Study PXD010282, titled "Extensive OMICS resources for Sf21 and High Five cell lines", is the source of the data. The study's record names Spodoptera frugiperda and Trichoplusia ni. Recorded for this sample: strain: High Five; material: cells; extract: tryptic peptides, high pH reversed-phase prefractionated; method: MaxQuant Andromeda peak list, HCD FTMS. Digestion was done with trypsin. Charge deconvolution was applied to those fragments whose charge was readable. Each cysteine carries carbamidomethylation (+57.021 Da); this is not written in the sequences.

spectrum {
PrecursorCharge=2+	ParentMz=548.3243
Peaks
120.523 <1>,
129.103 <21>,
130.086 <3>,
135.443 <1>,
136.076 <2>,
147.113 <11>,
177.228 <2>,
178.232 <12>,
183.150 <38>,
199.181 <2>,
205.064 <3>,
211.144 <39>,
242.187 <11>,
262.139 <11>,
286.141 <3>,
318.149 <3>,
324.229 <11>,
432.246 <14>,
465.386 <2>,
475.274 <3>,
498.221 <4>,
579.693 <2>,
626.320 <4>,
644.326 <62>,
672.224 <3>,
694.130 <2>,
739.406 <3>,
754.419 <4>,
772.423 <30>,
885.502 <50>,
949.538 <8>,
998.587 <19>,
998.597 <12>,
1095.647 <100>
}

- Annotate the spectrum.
  147.113 = y1 +K | 262.139 = y2 +D | 432.246 = y4 +GL | 644.326 = y6 +PD | 772.423 = y7 +K | 885.502 = y8 +L | 998.587 = y9 +L | 211.144 = b2 +PL | 324.229 = b3 +L | 949.538 = b9 | 475.274 = b9++ | 129.103 = y1-H2O | 130.086 = y1-NH3 | 626.320 = y6-H2O | 183.150 = a2 | 1095.647 = prec | 242.187 = LK internal | 286.141 = DGL internal | 498.221 = PDGLD internal

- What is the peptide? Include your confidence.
    PLLKPDGLDK (99%)

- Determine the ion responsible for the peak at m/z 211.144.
  m/z 211.144 corresponds to b2, i.e. the first 2 residues (PL), charge 1+.

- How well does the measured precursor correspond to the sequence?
  We calculate m/z 548.3241, so the error is +0.4 ppm.

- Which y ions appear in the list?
  y1, y2, y4, y6, y7, y8 and y9.